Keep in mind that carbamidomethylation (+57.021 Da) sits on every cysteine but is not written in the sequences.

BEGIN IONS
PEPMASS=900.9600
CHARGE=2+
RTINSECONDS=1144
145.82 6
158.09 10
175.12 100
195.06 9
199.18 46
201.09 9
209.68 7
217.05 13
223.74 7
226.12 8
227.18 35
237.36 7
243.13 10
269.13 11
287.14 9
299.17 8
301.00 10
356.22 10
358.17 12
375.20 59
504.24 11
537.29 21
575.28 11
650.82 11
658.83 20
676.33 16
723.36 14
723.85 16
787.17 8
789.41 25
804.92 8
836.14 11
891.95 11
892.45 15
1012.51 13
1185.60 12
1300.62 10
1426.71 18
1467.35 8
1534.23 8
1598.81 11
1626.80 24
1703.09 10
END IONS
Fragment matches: 175.12 = y1+, 375.20 = y3+, 199.18 = a2+, 227.18 = b2+, 789.41 = y7+, 1626.80 = b14+, 537.29 = y9++, 658.83 = y11++, 1426.71 = b12+, 676.33 = y6+, 723.85 = y12++ isotope, 892.45 = p-NH3++, 723.36 = y12++, 1012.51 = b8+, 1185.60 = y10-NH3+, 358.17 = y3-NH3+, 575.28 = y5+, 891.95 = p-H2O++, 504.24 = y4+, 1598.81 = a14+, 158.09 = y1-NH3+, 243.13 = internal-LE, 356.22 = b3+, 201.09 = internal-AE, 287.14 = y2-NH3+
Candidate: LLEENEQRLTAEAER
Confidence: high, 99%
Alternatives: none
Modifications: none | Share of listed intensity explained: 77% | Precursor neutral mass: 1799.905 Da | Residues whose order the peaks leave open: N5-E6, Q7-R8, A13-E14

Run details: The sample under study is from Nitrospira moscoviensis. The sample: strain: M-1; genome: NZ_CP011801.1; material: cells; medium: NOB mineral salts medium with nitrite; setting: membrane bioreactor, steady state; extract: membrane protein fraction (DDM solubilised). The peptides come from proteins digested with trypsin. Measurements were performed with Q Exactive as the instrument.